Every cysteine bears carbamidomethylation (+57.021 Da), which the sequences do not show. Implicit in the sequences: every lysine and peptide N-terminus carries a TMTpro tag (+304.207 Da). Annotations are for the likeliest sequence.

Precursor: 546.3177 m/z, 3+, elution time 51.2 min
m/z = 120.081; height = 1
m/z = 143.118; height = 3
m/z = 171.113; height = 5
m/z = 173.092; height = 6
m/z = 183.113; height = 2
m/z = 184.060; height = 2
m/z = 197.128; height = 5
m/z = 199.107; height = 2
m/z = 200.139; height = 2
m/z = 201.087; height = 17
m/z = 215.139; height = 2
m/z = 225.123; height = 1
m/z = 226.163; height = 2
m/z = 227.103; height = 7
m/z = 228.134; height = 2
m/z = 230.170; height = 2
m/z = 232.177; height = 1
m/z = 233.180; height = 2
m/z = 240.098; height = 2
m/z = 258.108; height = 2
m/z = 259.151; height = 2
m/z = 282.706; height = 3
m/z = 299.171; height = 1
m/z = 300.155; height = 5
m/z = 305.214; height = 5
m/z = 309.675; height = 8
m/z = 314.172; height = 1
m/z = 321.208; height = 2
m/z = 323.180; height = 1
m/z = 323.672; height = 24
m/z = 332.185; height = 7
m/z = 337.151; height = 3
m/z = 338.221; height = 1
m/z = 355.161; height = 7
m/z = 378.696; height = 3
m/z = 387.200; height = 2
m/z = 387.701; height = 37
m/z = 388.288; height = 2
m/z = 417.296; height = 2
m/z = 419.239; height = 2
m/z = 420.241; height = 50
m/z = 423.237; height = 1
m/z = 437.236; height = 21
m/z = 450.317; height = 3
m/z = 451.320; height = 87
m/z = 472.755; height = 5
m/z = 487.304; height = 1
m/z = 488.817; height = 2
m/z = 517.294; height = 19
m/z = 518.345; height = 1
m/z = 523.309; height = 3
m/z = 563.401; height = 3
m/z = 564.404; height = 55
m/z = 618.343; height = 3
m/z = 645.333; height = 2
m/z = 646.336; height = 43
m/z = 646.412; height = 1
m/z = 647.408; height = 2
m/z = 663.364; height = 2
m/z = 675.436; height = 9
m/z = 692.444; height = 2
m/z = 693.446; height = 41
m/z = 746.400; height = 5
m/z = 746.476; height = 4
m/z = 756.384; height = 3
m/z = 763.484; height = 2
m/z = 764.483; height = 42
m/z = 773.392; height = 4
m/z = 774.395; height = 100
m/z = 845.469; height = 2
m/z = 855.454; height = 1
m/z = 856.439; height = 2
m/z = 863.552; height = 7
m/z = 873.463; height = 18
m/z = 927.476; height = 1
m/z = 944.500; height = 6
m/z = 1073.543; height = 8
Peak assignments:
mz,ion
451.32,y1 +K
226.16,y1^2
564.40,y2 +L
282.71,y2^2
693.45,y3 +E
764.48,y4 +A
863.55,y5 +V
420.24,b1 +D
517.29,b2 +P
646.34,b3 +E
774.40,b4 +Q
873.46,b5 +V
944.50,b6 +A
1073.54,b7 +E
675.44,y3-H2O
338.22,y3-H2O^2
746.48,y4-H2O
487.30,y6-H2O^2
756.38,b4-H2O
855.45,b5-H2O
856.44,b5-NH3
927.48,b6-NH3
618.34,a3
746.40,a4
845.47,a5
143.12,internal VA-CO
171.11,internal VA
173.09,internal AE-CO
199.11,internal PE-CO
200.14,internal QV-CO
201.09,internal AE
227.10,internal PE
228.13,internal QV
240.10,internal EQ-H2O
258.11,internal EQ
299.17,internal QVA
300.16,internal VAE
314.17,internal AEL
337.15,internal PEQ-H2O
355.16,internal PEQ
305.21,whole tag
Possible sequences:
  DPEQVAELK (0.99)
Chemical formula: C60[13C]14H123N13[15N]4O23
Calculated mass: 1635.9329 Da
Mass error: -1.0 ppm
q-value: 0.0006
Observed mass: 1635.931 Da

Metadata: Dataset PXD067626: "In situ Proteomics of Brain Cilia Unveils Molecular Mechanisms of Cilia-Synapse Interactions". Sample origin: Mus musculus. The sample: extract: streptavidin-enriched biotinylated proteins; fraction: fraction 3. The digesting enzyme was trypsin. Fragmentation used: HCD.